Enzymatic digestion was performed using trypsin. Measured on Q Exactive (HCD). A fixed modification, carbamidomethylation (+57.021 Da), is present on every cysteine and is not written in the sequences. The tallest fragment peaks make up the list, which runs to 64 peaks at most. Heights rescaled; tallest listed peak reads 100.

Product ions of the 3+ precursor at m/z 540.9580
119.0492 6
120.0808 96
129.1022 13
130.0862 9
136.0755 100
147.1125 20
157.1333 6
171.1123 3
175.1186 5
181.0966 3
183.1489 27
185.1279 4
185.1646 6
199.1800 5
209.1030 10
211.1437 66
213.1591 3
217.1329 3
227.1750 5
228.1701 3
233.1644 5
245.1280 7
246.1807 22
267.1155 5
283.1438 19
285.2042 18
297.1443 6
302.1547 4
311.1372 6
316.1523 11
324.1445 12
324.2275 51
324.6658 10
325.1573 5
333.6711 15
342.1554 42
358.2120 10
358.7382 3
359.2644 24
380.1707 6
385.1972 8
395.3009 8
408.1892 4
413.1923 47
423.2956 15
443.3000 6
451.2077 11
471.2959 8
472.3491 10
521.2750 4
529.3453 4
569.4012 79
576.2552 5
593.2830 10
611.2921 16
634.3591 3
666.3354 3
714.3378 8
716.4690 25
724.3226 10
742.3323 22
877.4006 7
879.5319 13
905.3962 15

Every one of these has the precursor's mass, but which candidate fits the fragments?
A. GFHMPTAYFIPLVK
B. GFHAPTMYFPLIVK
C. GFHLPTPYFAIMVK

GFHAPTMYFPLIVK, candidate B. In terms of matched b and y ions, the counts are 11 for A, 14 for B and 3 for C.

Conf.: very high, 99%
Interpreted peaks:
| m/z | ion |
|---|---|
| 120.0808 | immonium F |
| 129.1022 | y1-H2O |
| 130.0862 | y1-NH3 |
| 136.0755 | immonium Y |
| 147.1125 | y1 |
| 183.1489 | internal PL-CO |
| 185.1646 | internal IV-CO |
| 199.1800 | internal LI-CO |
| 209.1030 | internal HA |
| 211.1437 | internal PL |
| 213.1591 | internal IV |
| 217.1329 | internal FP-CO |
| 227.1750 | internal LI |
| 228.1701 | y2-H2O |
| 245.1280 | internal FP |
| 246.1807 | y2 |
| 283.1438 | internal YF-CO |
| 285.2042 | y5++ |
| 297.1443 | b6-H2O++ |
| 311.1372 | internal YF |
| 324.1445 | b3-H2O |
| 324.2275 | internal PLI |
| 342.1554 | b3 |
| 358.2120 | internal FPL |
| 358.7382 | y6++ |
| 359.2644 | y3 |
| 385.1972 | a4 |
| 408.1892 | internal YFP |
| 413.1923 | b4 |
| 423.2956 | internal PLIV |
| 471.2959 | internal FPLI |
| 472.3491 | y4 |
| 521.2750 | internal YFPL |
| 569.4012 | y5 |
| 593.2830 | b6-H2O |
| 611.2921 | b6 |
| 714.3378 | a7 |
| 716.4690 | y6 |
| 724.3226 | b7-H2O |
| 742.3323 | b7 |
| 877.4006 | a8 |
| 879.5319 | y7 |
| 905.3962 | b8 |